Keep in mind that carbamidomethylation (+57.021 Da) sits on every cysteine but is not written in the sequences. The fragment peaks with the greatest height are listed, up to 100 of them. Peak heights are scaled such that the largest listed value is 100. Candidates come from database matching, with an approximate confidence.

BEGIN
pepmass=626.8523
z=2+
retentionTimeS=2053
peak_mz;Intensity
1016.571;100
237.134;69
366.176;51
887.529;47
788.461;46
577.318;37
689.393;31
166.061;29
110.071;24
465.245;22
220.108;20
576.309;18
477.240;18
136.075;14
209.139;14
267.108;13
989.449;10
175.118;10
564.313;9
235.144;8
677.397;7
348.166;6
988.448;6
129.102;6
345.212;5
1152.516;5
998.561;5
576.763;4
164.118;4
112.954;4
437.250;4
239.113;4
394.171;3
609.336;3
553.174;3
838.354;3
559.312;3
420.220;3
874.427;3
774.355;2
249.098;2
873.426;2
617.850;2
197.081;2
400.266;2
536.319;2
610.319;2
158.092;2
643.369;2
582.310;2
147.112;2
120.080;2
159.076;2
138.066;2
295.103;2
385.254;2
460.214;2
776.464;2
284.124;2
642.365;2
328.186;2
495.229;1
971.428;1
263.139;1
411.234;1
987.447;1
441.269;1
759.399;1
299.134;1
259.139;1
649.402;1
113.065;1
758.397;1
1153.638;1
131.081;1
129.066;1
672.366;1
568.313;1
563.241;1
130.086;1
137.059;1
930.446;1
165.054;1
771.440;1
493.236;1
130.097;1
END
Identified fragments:
mz,ion
175.118,y1
420.220,y4
477.240,y5
576.309,y6
689.393,y7
788.461,y8
887.529,y9
1016.571,y10
1153.638,y11
577.318,y11++
237.134,b2
366.176,b3
465.245,b4
564.313,b5
677.397,b6
776.464,b7
158.092,y1-NH3
259.139,y2-NH3
460.214,y5-NH3
672.366,y7-NH3
771.440,y8-NH3
998.561,y10-H2O
568.313,y11-H2O++
348.166,b3-H2O
209.139,a2
437.250,a4
536.319,a5
649.402,a6
617.850,precursor-H2O++
239.113,internal HE-CO
249.098,internal HE-H2O
267.108,internal HE
328.186,internal EVV
441.269,internal EVVL
110.071,imm(H)
Assignment: VHEVVLVGGSTR - 0.99
Monoisotopic mass: 1251.6935 Da
Mass error: -2.8 ppm
Matched intensity: 75%
Backbone bonds with an ion: 9 of 11
Neutral mass: 1251.690 Da

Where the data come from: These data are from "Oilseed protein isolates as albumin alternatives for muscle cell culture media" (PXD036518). Sample conditions: organism: Brassica napus; material: rapeseed protein isolate; extract: alkaline extraction, acid precipitation, soluble at pH 7.2, ultrafiltration 3 kDa. The enzyme used for digestion was trypsin. Which instrument and fragmentation? Orbitrap Exploris 480 and HCD.